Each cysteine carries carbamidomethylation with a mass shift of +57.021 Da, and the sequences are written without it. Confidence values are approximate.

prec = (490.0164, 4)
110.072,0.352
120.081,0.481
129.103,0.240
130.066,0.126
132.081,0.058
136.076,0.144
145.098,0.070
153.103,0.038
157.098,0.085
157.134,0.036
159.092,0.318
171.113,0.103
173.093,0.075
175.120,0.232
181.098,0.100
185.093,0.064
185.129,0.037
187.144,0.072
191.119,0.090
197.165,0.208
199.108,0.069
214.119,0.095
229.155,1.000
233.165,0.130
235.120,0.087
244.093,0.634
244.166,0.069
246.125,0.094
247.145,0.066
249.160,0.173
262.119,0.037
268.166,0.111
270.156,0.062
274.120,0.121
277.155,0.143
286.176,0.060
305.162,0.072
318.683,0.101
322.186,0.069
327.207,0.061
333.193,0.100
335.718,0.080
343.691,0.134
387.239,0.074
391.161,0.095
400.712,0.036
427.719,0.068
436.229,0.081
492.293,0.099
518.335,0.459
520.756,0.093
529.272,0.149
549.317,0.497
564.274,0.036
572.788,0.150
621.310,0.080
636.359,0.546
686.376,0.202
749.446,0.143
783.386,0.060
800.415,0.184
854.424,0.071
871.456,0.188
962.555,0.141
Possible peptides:
  KIYIPTPSWANHGAVFR	99%
Modifications: none
Chemical formula: C93H137N25O22
Calculated mass: 1956.0370 Da
Explained intensity: 54%
Bond coverage: 11 of 16
Measured neutral mass: 1956.036 Da
Stretches of unproven order: K1-I4, P5-T6, A14-V15
Matched peaks: Imm-H = 110.072; Imm-F = 120.081; Imm-Y = 136.076; int(PS-CO) = 157.098; Imm-W = 159.092; int(AV) = 171.113; y1 = 175.120; int(PT-H2O) = 181.098; int(PS) = 185.093; int(PT) = 199.108; int(SW-CO) = 246.125; int(VF) = 247.145; int(IY-CO) = 249.160; int(SW) = 274.120; int(IY) = 277.155; y2-NH3 = 305.162; y2 = 322.186; y6^2 = 343.691; b3-H2O = 387.239; y7^2 = 400.712; y8-NH3^2 = 427.719; y8^2 = 436.229; y4 = 492.293; b4 = 518.335; y9-NH3^2 = 520.756; y9^2 = 529.272; y5 = 549.317; y10-NH3^2 = 564.274; y10^2 = 572.788; y11^2 = 621.310; y6 = 686.376; y7-NH3 = 783.386; y7 = 800.415; y8-NH3 = 854.424; y8 = 871.456

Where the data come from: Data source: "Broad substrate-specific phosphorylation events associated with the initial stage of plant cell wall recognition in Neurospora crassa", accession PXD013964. Sample organism: Neurospora crassa. Experimental condition: strain: FGSC 2489; genotype: wild type; medium: Vogel's salts, pre-grown on 2% sucrose; treatment: D-xylose; dose: 2 mM; time: 2 minute. Enzymatic digestion was performed using trypsin. Analysis was carried out on Q Exactive.